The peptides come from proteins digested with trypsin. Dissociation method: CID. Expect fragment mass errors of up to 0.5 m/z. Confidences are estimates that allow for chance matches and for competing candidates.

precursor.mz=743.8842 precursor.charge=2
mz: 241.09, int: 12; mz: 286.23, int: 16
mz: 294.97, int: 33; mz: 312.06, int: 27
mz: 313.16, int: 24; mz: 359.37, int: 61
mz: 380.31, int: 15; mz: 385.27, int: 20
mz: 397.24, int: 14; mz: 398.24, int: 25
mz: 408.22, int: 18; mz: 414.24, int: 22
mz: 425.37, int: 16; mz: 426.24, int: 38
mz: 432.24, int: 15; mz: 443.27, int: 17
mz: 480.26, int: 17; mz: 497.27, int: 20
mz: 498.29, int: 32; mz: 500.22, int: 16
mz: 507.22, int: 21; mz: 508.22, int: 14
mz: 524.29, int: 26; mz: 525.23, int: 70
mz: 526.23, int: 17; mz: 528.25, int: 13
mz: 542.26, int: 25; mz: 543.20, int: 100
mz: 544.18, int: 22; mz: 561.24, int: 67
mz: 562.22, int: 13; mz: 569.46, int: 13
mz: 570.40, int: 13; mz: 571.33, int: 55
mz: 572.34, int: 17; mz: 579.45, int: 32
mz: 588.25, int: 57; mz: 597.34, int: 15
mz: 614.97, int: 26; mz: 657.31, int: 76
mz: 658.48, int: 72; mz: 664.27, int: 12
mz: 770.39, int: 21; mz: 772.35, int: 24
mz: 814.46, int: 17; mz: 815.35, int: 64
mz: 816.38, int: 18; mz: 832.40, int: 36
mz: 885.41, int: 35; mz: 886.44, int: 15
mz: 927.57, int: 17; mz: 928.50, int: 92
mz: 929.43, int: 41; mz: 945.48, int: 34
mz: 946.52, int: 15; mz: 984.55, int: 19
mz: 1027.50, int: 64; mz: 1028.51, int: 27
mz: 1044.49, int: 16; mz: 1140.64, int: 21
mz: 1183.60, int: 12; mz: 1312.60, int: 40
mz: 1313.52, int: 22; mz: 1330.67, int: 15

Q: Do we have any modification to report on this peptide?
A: None.

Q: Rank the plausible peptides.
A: NGSALVIDEAGRER
Probability: 99%

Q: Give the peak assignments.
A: b3-H2O at 241.09; b4-H2O at 312.06; b5-NH3 at 426.24; b5 at 443.27; y4-NH3 at 500.22; b6-H2O at 524.29; b6-NH3 at 525.23; b6-NH3 iso1 at 526.23; b6 at 542.26; y10++ at 579.45; y5 at 588.25; y11++ at 614.97; b8 at 770.39; y7-NH3 at 815.35; y7-NH3 iso1 at 816.38; y7 at 832.40; y8 at 945.48; y8 iso1 at 946.52; b11 at 1027.50; b11 iso1 at 1028.51; y9 at 1044.49; b12 at 1183.60; b13 at 1312.60; b13 iso1 at 1313.52

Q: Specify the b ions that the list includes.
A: b5, b6, b8, b11, b12 and b13.

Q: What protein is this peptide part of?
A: DNA-directed RNA polymerase subunit beta' (rpoC, Q6MJ10, Bdellovibrio bacteriovorus), residues 965 to 978.